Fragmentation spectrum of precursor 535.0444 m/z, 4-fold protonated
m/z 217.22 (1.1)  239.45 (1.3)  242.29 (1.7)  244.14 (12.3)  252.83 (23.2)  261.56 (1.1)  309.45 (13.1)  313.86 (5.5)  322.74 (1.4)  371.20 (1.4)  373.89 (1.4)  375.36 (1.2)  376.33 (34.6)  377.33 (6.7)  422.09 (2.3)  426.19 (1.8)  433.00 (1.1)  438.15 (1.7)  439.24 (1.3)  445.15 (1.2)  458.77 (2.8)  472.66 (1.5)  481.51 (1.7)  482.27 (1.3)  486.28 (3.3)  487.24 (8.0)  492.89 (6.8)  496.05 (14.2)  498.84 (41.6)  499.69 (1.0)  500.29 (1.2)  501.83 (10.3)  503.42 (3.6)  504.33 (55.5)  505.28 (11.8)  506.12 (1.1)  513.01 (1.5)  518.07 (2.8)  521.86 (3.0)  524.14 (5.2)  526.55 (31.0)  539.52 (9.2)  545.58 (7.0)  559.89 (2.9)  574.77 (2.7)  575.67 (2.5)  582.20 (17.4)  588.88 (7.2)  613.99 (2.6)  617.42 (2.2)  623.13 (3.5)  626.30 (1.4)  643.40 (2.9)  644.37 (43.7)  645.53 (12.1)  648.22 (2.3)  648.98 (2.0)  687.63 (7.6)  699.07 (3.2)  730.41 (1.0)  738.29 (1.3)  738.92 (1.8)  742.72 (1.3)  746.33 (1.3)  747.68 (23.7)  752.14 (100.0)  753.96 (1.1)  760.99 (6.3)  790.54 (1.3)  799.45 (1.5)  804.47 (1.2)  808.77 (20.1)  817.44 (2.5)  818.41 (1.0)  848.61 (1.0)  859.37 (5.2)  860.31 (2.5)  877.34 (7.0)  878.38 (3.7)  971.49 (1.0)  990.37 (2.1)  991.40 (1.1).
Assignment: [TMT6plex]-EVSVPTFSWEEIQK[TMT6plex]
Assignment confidence: firm, 99%
Next best: none in contention
Modified residues: a TMT 6/10/11-plex tag on the N-terminus and a TMT 6/10/11-plex tag on K14 | Monoisotopic mass: 2136.1509 Da | Bond coverage: 6 of 13 | Taxon: Homo sapiens | Precursor neutral mass: 2136.148 Da | Residues whose order the peaks leave open: E1-V4, T6-F7, S8-E11
What each peak is:
ion	m/z
y1	376.33
y2	504.33
y2^2	252.83
y3	617.42
y3^2	309.45
y7^2	574.77
y9^2	699.07
y10^2	747.68
b4	644.37
b11^2	760.99
b12^2	817.44
b11-H2O^2	752.14
b12-H2O^2	808.77
y1 13C	377.33
y2 13C	505.28
b4 13C	645.53

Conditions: Species sampled: Homo sapiens. Sample conditions: material: cells (streptavidin-enriched proximity-labeled proteins); genotype: doxycycline-inducible AT1R-APEX overexpression; extract: biotin-streptavidin enrichment; method: TMT multiplexed labeling, Orbitrap. The peptides come from proteins digested with trypsin. Ion dissociation was performed by CID. Low-resolution MS/MS; allow 0.5 m/z on fragment masses.